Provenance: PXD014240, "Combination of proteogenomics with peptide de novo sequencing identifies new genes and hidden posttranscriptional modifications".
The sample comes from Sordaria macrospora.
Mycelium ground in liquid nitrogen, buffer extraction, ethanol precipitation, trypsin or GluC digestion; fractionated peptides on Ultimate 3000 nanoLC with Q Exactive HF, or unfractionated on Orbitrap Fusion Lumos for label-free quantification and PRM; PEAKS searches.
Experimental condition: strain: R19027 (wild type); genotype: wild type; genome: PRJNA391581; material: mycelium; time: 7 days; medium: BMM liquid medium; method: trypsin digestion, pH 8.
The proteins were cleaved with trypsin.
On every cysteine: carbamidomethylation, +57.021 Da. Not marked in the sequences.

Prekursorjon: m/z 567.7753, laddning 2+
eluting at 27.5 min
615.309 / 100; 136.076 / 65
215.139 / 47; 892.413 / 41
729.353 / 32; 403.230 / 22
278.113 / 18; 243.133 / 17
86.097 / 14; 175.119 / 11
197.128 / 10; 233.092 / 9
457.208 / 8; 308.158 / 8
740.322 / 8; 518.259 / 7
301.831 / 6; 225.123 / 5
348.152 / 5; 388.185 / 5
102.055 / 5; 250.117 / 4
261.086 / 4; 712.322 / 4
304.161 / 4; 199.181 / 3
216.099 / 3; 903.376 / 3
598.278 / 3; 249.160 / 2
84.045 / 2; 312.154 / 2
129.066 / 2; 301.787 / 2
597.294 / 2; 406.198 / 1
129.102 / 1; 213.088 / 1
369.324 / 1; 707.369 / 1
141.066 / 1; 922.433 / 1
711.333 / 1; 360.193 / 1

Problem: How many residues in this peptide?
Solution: A total of 9 residues.

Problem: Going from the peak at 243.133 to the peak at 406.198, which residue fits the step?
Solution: Observed 163.065, residue mass 163.063, matched to tyrosine (Y).

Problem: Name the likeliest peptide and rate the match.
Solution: ELYNPDVER (prob. 99%)

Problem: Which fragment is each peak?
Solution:
84.045	immonium E-H2O
86.097	immonium L/I
102.055	a1
136.076	immonium Y
175.119	y1
213.088	internal PD
215.139	a2
225.123	b2-H2O
243.133	b2
250.117	internal YN-CO
278.113	internal YN
304.161	y2
308.158	y5++
312.154	internal PDV
388.185	b3-H2O
403.230	y3
406.198	b3
518.259	y4
597.294	y5-H2O
598.278	y5-NH3
615.309	y5
712.322	y6-NH3
729.353	y6
892.413	y7

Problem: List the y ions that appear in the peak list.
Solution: y1, y2, y3, y4, y5, y6 and y7.

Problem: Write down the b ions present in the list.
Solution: b2 and b3.

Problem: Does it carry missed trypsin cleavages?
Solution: No missed cleavages.

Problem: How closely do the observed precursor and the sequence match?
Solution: That is an error of +0.7 ppm, since the calculated m/z is 567.7749.